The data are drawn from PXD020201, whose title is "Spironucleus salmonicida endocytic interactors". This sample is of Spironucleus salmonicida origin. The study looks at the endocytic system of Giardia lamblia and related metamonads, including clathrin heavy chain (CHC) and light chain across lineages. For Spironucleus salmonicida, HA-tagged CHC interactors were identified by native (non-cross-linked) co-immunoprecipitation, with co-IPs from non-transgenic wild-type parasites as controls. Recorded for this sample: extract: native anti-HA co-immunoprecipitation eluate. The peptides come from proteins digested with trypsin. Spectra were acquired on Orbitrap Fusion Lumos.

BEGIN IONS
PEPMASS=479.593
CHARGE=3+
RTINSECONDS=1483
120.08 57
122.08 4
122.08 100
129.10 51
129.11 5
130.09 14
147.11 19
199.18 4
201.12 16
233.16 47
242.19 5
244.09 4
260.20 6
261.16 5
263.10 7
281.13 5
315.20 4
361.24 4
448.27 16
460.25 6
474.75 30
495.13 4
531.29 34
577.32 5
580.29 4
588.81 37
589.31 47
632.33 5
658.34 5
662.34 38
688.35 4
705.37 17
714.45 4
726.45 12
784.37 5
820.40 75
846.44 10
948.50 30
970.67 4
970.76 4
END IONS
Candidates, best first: {"LFDLKDQESTLK": "very strong"}
Elemental formula: C64H105N15O22 | Calculated monoisotopic mass: 1435.7559 Da | Bond coverage: 11 of 11 | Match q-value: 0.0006 | Protein match: Flagellar associated protein (SS50377_11648, V6LVE9) | Position in protein: 424-435 | Residues whose order the peaks leave open: none
Peak identities:
- imm. F, 120.08
- y1-18, 129.10
- y1-17, 130.09
- y1, 147.11
- a2, 233.16
- y2-18, 242.19
- internal DQ, 244.09
- y2, 260.20
- b2, 261.16
- internal FD, 263.10
- y3, 361.24
- y4, 448.27
- y8^2, 474.75
- y9^2, 531.29
- y5, 577.32
- y10^2, 588.81
- y10^2 isotope, 589.31
- y11^2, 662.34
- y6-17, 688.35
- y6, 705.37
- y7, 820.40
- y8, 948.50